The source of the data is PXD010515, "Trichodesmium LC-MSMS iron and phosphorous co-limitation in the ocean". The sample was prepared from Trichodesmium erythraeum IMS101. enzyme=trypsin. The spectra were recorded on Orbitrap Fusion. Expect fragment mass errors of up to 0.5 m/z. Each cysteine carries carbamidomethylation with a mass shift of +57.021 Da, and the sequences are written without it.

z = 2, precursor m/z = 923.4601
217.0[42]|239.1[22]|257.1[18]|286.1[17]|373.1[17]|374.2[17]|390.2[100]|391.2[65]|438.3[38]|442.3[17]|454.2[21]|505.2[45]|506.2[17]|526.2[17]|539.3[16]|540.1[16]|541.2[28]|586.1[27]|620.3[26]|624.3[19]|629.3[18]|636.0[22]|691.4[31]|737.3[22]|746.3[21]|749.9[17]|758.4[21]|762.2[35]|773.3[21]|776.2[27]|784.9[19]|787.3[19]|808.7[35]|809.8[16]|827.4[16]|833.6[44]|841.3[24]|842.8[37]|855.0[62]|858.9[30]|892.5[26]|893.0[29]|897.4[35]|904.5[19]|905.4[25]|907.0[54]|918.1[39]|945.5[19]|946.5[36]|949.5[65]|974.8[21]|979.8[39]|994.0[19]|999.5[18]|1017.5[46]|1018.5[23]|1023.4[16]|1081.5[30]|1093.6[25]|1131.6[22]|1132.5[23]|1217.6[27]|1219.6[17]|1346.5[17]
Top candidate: MIQQQSLLNVADN[Deamidated]SGAR
Probability: 95%
Alternative assignments: none close
Modified residues: deamidation on N13; Molecular formula: C75H128N24O28S; Calculated mass: 1844.9051 Da; Precursor mass error: +0.3 ppm; Explained intensity: 25%; Bonds covered: 8 of 16; Organism: Trichodesmium erythraeum
Fragment matches:
m/z 390.2: y4
m/z 505.2: y5
m/z 620.3: y6
m/z 691.4: y7
m/z 904.5: y9
m/z 1017.5: y10
m/z 1217.6: y12
m/z 373.1: b3
m/z 629.3: b5
m/z 286.1: y3-NH3
m/z 999.5: y10-H2O
m/z 217.0: a2
m/z 506.2: y5 isotope
m/z 1018.5: y10 isotope